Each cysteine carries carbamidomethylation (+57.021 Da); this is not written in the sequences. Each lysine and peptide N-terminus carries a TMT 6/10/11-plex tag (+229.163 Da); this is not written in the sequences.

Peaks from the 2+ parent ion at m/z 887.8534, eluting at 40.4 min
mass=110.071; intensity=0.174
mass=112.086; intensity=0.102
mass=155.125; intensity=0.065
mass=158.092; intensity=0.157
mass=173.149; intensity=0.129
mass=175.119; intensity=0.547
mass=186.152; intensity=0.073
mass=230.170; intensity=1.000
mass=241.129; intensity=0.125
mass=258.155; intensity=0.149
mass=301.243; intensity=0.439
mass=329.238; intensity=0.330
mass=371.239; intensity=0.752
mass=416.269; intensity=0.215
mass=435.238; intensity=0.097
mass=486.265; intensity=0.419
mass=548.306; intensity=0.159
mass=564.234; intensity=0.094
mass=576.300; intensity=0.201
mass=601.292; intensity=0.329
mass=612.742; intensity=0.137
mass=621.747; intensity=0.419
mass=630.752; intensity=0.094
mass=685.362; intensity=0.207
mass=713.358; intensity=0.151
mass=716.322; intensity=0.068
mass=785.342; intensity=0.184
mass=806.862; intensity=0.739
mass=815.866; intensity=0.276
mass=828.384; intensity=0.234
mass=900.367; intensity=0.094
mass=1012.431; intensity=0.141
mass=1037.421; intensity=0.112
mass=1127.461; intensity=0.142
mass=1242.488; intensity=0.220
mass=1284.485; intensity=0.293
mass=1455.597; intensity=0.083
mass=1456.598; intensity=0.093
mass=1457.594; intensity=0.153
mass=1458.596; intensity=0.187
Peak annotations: [(175.12, "y1"), (435.24, "y3"), (329.24, "b1"), (416.27, "b2"), (576.30, "b3"), (713.36, "b4"), (828.38, "b5"), (158.09, "y1-NH3"), (258.16, "y2-CH4SO"), (371.24, "y3-CH4SO"), (486.27, "y4-CH4SO"), (601.29, "y5-CH4SO"), (716.32, "y6-CH4SO"), (1012.43, "b7-H3PO4"), (1127.46, "b8-H3PO4"), (564.23, "b8-H3PO4 2+"), (1242.49, "b9-H3PO4"), (621.75, "b9-H3PO4 2+"), (301.24, "a1"), (548.31, "a3"), (685.36, "a4"), (110.07, "immonium H"), (112.09, "immonium R-NH3"), (230.17, "whole tag")]
Ranking:
* VSCHDS[+79.9663]DDDIM[+15.9949]R: 0.99
Modified residues: phosphorylation on S6 and oxidation on M11 | Bond coverage: 7 of 11 | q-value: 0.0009 | Protein: Nucleolar protein 8 (NOL8, Q76FK4) | Protein positions: 360-371 | Neutral mass: 1773.692 Da

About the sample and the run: Sample origin: Homo sapiens. Sample conditions: material: biliary tract cancer cells; strain: KKU-100; time: 15 min; extract: Fe(III)-IMAC phosphopeptide enrichment. Protein cleavage by trypsin. Instrument used: Q Exactive.